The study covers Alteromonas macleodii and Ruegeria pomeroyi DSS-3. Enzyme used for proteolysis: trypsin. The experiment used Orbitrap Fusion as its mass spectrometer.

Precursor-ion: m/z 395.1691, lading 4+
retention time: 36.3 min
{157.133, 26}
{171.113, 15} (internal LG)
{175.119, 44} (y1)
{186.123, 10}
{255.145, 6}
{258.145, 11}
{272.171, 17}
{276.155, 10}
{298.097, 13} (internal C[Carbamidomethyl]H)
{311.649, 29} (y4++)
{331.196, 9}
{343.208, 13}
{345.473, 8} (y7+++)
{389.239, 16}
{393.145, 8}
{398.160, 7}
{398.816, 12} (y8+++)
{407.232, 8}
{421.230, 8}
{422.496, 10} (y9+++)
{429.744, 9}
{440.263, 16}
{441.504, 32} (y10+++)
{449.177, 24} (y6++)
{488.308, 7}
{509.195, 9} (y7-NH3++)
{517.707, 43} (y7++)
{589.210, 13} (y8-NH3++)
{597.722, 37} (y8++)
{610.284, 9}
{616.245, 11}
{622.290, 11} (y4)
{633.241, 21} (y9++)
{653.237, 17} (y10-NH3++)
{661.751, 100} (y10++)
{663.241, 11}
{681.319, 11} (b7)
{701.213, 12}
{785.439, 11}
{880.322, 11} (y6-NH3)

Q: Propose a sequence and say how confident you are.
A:
1) AALGAC[Carbamidomethyl]HC[Carbamidomethyl]DMC[Carbamidomethyl]RR - near certain, 99%

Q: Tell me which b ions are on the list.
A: b7.

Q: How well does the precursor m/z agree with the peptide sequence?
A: Error -0.4 ppm vs. calculated m/z 395.1693.

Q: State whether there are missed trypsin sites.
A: Yes, 1; the enzyme did not cut after R12.

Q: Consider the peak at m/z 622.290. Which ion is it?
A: The signal at m/z 622.290 is annotated y4: the last 4 residues (MCRR), charge 1+.